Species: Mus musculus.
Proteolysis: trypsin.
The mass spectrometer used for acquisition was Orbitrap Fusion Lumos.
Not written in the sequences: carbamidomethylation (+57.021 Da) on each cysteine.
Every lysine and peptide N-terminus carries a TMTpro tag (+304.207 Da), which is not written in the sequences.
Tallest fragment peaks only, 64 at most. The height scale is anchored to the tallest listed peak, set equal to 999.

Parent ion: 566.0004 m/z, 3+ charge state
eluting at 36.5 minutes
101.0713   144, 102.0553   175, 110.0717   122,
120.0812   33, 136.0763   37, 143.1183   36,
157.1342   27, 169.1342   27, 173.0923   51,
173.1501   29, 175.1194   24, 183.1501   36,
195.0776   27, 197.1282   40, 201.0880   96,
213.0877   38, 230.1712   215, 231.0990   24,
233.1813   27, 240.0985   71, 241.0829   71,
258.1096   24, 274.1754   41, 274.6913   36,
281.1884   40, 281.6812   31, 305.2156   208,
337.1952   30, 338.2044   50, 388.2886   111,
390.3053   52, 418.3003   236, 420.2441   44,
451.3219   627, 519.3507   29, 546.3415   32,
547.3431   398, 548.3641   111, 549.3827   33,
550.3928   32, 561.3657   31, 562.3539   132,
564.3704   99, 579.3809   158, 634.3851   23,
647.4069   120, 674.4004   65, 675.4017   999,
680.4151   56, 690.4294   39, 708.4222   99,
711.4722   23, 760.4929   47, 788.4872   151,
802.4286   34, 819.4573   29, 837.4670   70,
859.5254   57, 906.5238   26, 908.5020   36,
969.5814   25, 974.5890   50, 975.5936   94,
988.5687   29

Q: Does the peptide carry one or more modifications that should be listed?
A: No, nothing to report.

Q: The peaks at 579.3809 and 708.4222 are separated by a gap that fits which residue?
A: Observed difference: 129.0413. Matching residue: glutamate (E). Residue mass: 129.0426.

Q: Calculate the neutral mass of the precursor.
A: Using (m/z − 1.00728) × 3, the mass is 1694.979 Da.

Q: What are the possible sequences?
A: LEQIAEEQK, 99%

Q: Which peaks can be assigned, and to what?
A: imm Q (101.0713) | imm E (102.0553) | internal-AE-CO (173.0923) | internal-AE (201.0880) | internal-EQ-H2O (240.0985) | internal-EQ (258.1096) | y2-NH3²⁺ (281.6812) | intact tag (305.2156) | a1 (390.3053) | b1 (418.3003) | y1 (451.3219) | a2 (519.3507) | b2 (547.3431) | y2-NH3 (562.3539) | y2 (579.3809) | a3 (647.4069) | b3 (675.4017) | y3 (708.4222) | a4 (760.4929) | b4 (788.4872) | y4-H2O (819.4573) | y4 (837.4670) | b5 (859.5254) | y5 (908.5020) | b6 (988.5687)

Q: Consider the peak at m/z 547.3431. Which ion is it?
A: m/z 547.3431 is assigned as b2, that is, the first 2 residues (LE), charge 1+.

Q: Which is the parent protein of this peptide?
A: RNA-binding protein Raly (Raly, Q64012), residues 208 to 216.